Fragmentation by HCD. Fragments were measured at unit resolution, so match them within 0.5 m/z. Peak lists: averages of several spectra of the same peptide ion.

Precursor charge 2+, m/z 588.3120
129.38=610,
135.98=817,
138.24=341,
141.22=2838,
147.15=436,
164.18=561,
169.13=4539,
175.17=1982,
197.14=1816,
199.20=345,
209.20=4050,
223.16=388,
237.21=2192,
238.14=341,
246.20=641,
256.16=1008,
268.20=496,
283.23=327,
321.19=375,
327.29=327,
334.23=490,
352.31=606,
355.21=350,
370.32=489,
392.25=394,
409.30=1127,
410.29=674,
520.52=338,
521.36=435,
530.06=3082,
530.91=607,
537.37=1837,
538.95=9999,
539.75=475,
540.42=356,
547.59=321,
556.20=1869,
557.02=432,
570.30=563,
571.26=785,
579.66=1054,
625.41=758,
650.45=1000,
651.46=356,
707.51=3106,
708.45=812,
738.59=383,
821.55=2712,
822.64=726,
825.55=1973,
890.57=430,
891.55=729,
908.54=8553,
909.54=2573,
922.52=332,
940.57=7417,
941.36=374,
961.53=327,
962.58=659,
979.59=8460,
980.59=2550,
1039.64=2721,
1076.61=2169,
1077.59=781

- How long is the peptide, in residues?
  11 amino acid residues.

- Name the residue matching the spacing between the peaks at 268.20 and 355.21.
  Between the peaks lies a gap of 87.01, matching serine (S), for which the residue mass is 87.03.

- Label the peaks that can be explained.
  175.17 is y1+ | 246.20 is y2+ | 409.30 is y3+ | 537.37 is y4+ | 650.45 is y5+ | 707.51 is y6+ | 821.55 is y7+ | 908.54 is y8+ | 979.59 is y9+ | 1076.61 is y10+ | 538.95 is y10++ | 197.14 is b2+ | 268.20 is b3+ | 355.21 is b4+ | 392.25 is y3-NH3+ | 890.57 is y8-H2O+ | 891.55 is y8-NH3+ | 961.53 is y9-H2O+ | 962.58 is y9-NH3+ | 530.06 is y10-H2O++ | 169.13 is a2+ | 327.29 is a4+ | 579.66 is parent-H2O++ | 135.98 is immonium Y | 651.46 is y5+ isotope | 708.45 is y6+ isotope | 822.64 is y7+ isotope | 909.54 is y8+ isotope | 980.59 is y9+ isotope | 1077.59 is y10+ isotope

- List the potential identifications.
  VPASNGLQYAR, probability 0.99

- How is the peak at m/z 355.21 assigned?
  Ion b4+ is the peak at m/z 355.21: the first 4 residues (VPAS), charge 1+.